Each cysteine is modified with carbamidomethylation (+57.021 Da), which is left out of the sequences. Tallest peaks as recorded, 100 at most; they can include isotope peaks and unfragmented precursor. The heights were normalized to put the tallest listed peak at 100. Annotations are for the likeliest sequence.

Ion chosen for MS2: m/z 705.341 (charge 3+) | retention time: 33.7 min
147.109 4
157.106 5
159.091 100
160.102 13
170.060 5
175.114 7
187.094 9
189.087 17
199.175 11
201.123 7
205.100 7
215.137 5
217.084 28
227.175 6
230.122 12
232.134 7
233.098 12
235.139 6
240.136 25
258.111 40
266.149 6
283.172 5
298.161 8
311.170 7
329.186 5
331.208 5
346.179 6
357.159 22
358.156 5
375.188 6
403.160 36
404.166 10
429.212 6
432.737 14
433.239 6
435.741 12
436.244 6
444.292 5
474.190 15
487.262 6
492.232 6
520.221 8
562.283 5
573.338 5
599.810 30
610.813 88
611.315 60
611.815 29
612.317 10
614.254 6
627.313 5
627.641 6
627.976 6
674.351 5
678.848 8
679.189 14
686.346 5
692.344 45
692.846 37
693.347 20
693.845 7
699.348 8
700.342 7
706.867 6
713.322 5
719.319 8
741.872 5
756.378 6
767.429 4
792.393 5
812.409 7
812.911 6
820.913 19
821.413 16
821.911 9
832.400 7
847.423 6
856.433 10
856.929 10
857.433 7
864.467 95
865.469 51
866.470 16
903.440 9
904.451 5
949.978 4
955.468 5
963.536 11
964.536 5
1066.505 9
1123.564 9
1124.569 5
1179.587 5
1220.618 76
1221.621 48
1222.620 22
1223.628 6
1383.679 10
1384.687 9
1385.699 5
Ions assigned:
159.09 → W immonium
864.47 → y8
610.81 → y11++
1220.62 → y11
611.32 → y11++ M+1
865.47 → y8 M+1
1221.62 → y11 M+1
692.34 → y12++
692.85 → y12++ M+1
403.16 → b3
611.82 → y11++ M+2
217.08 → b2
1222.62 → y11 M+2
357.16 → internal PCV
693.35 → y12++ M+2
820.91 → y15++
189.09 → a2
821.41 → y15++ M+1
866.47 → y8 M+2
432.74 → y8++
963.54 → y9
612.32 → y11++ M+3
404.17 → b3 M+1
856.93 → y16++ M+1
1383.68 → y12
856.43 → y16++
821.91 → y15++ M+2
1123.56 → y10
1384.69 → y12 M+1
520.22 → internal VYPC
812.41 → y15-NH3++
857.43 → y16++ M+2
693.85 → y12++ M+3
201.12 → internal TV
847.42 → y16-H2O++
1223.63 → y11 M+3
614.25 → b6-H2O
812.91 → y15-NH3++ M+1
433.24 → y8++ M+1
792.39 → y14++
741.87 → y13++
1124.57 → y10 M+1
562.28 → y10++
964.54 → y9 M+1
573.34 → y5
444.29 → y4
1385.70 → y12 M+2
331.21 → y3
713.32 → b7-H2O
Leading candidate: SEWAGTVYPCVPGHEIVGR
Chance of being right: 0.99
Also possible: -
PTMs: only the fixed ones
Elemental formula: C94H140N26O28S
Matched intensity: 71%
Protein match: Aldehyde reductase YahK (yahK, P75691)
Position in protein: 49-67
Neutral mass: 2113.001 Da
Stretches of unproven order: S1-E2, P12-H14, V17-R19

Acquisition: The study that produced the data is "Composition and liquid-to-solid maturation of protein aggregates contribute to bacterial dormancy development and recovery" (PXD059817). organism=Escherichia coli. Sample details: material: cells; extract: insoluble protein aggregates (detergent-washed pellet). Proteins were proteolysed with trypsin. MS instrument: Q Exactive HF.